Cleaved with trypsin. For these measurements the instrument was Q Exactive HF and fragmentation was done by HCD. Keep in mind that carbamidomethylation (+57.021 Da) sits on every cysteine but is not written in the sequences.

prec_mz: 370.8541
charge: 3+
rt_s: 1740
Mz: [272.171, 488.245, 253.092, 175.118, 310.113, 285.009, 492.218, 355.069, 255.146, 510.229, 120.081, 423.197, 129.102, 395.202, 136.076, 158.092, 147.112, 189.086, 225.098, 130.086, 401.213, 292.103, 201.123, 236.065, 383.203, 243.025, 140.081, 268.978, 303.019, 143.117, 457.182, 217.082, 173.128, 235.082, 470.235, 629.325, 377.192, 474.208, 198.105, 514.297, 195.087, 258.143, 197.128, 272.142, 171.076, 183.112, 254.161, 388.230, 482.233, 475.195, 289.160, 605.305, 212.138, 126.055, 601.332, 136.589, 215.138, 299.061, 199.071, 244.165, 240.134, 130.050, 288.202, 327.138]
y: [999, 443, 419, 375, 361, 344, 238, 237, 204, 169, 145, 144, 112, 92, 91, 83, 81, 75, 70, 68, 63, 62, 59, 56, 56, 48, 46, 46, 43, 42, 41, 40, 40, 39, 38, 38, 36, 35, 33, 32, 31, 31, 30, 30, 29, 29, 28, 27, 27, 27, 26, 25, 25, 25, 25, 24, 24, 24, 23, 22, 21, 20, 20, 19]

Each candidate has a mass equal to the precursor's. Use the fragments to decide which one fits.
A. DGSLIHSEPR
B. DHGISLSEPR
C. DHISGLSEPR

B. Compare the matched b and y ions: 5 for A, 10 for B and 8 for C.

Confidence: secure
Fragment assignments: {"y2": 272.171, "y4": 488.245, "b2": 253.092, "y1": 175.118, "b3": 310.113, "b5-H2O": 492.218, "y2-NH3": 255.146, "b5": 510.229, "b4": 423.197, "a4": 395.202, "y1-NH3": 158.092, "internal SE-CO": 189.086, "a2": 225.098, "y3": 401.213, "b3-H2O": 292.103, "internal IS": 201.123, "y3-H2O": 383.203, "internal SE": 217.082, "internal IS-CO": 173.128, "b2-H2O": 235.082, "y4-H2O": 470.235, "internal HG": 195.087, "internal GIS": 258.143, "internal IS-H2O": 183.112, "y2-H2O": 254.161, "a5": 482.233, "b6-H2O": 605.305, "y5": 601.332, "y2++": 136.589, "internal SE-H2O": 199.071, "internal GIS-H2O": 240.134}